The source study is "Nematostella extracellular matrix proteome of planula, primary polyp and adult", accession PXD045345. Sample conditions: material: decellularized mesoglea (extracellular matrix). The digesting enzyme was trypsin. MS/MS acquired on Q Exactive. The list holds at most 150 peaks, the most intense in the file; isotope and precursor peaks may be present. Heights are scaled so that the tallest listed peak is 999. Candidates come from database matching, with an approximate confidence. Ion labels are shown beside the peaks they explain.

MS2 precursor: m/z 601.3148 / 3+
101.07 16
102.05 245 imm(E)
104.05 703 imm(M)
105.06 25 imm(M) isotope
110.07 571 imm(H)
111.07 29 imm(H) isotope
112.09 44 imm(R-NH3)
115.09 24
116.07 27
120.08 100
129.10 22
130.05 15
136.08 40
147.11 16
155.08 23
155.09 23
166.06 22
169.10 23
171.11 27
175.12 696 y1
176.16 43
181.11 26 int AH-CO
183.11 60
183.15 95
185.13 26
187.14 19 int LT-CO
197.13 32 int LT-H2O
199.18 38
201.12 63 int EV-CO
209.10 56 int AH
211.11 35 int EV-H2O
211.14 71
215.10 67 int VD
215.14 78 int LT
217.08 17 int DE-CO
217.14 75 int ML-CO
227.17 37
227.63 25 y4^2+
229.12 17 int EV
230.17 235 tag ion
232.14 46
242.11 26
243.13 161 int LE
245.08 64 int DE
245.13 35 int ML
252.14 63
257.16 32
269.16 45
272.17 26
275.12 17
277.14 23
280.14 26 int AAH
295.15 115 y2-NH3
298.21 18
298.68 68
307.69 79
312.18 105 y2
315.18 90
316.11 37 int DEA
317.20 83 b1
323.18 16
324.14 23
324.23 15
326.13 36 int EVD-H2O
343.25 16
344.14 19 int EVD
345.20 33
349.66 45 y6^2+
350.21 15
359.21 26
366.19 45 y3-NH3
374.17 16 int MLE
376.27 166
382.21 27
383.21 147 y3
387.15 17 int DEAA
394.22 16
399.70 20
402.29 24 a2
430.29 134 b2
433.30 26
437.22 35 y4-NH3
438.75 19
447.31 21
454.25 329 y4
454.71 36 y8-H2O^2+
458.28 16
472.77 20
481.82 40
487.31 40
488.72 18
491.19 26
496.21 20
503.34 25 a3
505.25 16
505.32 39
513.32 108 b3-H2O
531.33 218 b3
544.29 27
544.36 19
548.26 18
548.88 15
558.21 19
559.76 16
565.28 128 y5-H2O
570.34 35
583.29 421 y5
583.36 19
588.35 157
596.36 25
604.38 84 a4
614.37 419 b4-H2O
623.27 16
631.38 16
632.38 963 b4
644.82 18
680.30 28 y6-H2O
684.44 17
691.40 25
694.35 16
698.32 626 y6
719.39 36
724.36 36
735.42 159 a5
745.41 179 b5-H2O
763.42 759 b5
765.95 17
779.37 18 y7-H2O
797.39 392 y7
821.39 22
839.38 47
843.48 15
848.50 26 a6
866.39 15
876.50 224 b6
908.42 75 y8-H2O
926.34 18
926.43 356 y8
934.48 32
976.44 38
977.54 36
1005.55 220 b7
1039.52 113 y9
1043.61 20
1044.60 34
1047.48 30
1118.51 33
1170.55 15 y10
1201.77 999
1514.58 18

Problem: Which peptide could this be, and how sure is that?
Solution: {"[TMT6plex]-SLTTMLEVDEAAHR": "very strong, 99%"}

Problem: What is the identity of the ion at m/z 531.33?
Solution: mz=531.33; ion=b3; description=the first 3 residues (SLT), charge 1+

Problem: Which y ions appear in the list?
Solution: y1, y2, y3, y4, y5, y6, y7, y8, y9 and y10.

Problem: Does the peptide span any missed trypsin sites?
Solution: No missed sites.

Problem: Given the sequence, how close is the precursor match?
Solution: The m/z calculates to 601.3154, so the error is -1.0 ppm.